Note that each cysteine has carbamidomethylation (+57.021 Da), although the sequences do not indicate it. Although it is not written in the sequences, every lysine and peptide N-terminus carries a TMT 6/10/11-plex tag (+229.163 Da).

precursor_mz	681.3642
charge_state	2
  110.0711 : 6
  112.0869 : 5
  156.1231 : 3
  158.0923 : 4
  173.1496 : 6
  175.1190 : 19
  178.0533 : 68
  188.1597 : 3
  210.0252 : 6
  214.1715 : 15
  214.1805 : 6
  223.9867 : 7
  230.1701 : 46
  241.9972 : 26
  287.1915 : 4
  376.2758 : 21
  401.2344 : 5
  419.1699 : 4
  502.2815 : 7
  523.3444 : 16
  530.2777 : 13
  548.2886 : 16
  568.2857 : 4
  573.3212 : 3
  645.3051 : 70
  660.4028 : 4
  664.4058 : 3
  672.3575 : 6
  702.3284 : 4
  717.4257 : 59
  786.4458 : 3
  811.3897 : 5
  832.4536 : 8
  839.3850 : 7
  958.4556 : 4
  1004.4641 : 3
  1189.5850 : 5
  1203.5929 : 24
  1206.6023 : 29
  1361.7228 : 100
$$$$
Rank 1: GNEN[Deamidated]GHFK
Est. probability: 0.99
Next best: -
PTMs: deamidation on N4; Explained intensity: 59%; Bond coverage: 7 of 7; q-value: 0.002; Measured neutral mass: 1360.714 Da
Ions assigned: 1361.7228 [precursor]; 645.3051 [b4]; 717.4257 [y4]; 230.1701 [whole tag]; 376.2758 [y1]; 523.3444 [y2]; 530.2777 [b3]; 832.4536 [y5]; 502.2815 [a3]; 839.3850 [b6]; 110.0711 [immonium H]; 672.3575 [precursor-H2O^2]; 401.2344 [b2]; 811.3897 [a6]; 660.4028 [y3]; 287.1915 [b1]; 702.3284 [b5]

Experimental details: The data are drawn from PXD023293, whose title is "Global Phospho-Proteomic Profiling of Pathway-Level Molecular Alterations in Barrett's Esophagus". The sample was taken from Homo sapiens. Proteolysis was carried out with trypsin. The data come from Q Exactive HF-X. Note that fragments of known charge are reported as if singly charged.